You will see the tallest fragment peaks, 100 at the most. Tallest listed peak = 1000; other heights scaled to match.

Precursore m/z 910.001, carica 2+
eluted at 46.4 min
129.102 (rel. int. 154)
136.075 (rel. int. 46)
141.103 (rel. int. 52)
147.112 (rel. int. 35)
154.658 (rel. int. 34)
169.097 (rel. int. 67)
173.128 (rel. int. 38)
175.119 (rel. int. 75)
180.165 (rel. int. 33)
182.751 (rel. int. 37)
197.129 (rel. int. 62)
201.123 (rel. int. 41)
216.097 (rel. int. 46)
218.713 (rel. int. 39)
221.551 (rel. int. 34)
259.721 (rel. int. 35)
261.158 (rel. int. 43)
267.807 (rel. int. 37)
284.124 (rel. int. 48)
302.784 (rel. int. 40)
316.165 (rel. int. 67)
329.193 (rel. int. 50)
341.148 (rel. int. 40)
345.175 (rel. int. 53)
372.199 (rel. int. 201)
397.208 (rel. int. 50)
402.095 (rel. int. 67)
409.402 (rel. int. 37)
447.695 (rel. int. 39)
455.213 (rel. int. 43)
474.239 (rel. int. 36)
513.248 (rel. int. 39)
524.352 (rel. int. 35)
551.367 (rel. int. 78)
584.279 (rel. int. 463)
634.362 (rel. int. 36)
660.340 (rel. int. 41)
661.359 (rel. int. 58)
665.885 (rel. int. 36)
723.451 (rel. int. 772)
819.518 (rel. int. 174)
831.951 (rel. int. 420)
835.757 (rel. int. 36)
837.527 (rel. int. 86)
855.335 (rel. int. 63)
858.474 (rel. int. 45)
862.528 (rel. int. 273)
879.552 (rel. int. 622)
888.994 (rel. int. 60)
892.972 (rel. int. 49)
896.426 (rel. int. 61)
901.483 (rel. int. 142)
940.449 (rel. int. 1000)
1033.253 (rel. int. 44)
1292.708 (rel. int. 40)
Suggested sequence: TNRPDQIDPAILRPGR (80%) or other (20%)
Measured neutral mass: 1817.987 Da
Peak assignments:
141.103: int. PA-CO
169.097: int. PA
175.119: y1
216.097: b2
284.124: int. DPA
329.193: y3
341.148: int. PDQ
372.199: b3
397.208: int. IDPA
551.367: int. PAILR
584.279: b5
862.528: y8-NH3
879.552: y8
901.483: parent-NH3++
940.449: b8

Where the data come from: The analysed material came from Saccharomyces cerevisiae. Sample conditions: medium: YPD. Digest: trypsin. The experiment used Q Exactive HF as its mass spectrometer.